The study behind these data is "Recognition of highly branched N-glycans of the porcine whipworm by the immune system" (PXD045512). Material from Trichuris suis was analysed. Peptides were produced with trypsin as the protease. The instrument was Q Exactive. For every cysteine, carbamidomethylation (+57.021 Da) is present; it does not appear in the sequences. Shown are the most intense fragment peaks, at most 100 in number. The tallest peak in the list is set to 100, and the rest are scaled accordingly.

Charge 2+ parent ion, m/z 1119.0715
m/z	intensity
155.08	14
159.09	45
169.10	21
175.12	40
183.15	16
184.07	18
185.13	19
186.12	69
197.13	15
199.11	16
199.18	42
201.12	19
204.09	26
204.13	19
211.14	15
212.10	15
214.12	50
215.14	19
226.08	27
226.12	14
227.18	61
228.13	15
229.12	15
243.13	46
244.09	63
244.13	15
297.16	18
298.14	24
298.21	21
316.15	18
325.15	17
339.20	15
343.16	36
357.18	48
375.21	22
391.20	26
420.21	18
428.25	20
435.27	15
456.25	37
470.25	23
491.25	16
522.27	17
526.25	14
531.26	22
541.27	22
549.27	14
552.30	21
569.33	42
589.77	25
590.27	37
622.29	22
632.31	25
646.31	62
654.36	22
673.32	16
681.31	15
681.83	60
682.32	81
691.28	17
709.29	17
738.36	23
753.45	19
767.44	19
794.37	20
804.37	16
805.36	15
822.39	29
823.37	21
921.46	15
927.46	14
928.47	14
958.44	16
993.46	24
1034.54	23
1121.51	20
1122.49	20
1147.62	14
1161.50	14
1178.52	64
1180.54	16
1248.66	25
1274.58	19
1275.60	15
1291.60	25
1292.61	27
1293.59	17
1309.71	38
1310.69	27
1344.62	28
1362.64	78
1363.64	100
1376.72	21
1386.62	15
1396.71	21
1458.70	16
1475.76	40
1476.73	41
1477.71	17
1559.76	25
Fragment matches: 175.12 (y1), 435.27 (y3), 921.46 (y7), 1034.54 (y8), 1147.62 (y9), 1248.66 (y10), 1376.72 (y11), 229.12 (b2), 201.12 (a2)
Top candidate: IDYQNQVQTLLEEIDFIR
Match confidence: 85%
Alternatives: YGIGSACIGGGQGIAILLENVSS with an M+1 precursor [10%]
More than one peptide fits the precursor and some of the fragments.
Modified residues: none
Molecular formula: C100H157N25O33
Monoisotopic mass: 2236.1376 Da
Mass error: -4.1 ppm
Cleavages seen: 8 of 17
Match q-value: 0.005
Protein match: Intermediate filament tail domain protein (M513_03707, A0A085NGU4)
Observed mass: 2236.128 Da
Residues the ladder does not order: I1-D2, Y3-V7, E12-D15, F16-I17